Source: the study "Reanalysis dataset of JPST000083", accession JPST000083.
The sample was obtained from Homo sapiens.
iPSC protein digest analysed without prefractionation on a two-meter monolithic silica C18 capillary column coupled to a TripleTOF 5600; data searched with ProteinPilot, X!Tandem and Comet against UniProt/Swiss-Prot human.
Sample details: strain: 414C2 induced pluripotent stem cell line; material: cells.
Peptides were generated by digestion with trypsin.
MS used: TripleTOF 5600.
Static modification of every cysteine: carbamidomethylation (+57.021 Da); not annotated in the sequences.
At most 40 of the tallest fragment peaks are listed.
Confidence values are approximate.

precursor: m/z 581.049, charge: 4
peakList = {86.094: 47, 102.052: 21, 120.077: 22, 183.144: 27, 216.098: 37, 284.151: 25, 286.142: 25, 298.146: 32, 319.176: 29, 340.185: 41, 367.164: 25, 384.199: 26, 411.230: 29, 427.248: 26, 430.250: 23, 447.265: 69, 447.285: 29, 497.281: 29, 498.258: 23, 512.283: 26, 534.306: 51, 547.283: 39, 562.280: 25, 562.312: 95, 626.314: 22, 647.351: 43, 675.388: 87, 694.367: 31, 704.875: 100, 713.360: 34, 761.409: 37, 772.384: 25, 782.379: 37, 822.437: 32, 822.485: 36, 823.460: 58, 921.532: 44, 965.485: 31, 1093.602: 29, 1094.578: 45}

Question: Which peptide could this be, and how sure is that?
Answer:
  SQAPLESSLDSLGDVFLDSGRK: high

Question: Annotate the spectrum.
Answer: 704.875 -> y13^2, 562.312 -> y5, 675.388 -> y6, 447.265 -> y4, 86.094 -> imm(L/I), 921.532 -> y8, 647.351 -> y12^2, 547.283 -> y10^2, 761.409 -> y14^2, 782.379 -> b8-18, 216.098 -> b2, 713.360 -> b7, 822.437 -> y7, 411.230 -> internal APLE, 497.281 -> b5, 384.199 -> b4, 286.142 -> internal LGD, 367.164 -> b4-17, 430.250 -> y4-17, 626.314 -> b6

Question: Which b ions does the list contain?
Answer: b2, b4, b5, b6 and b7.

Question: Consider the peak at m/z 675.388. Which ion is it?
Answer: m/z 675.388 is identified as y6, representing the last 6 residues (LDSGRK), charge 1+.

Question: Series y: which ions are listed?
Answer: y4, y5, y6, y7, y8, y10, y12, y13 and y14.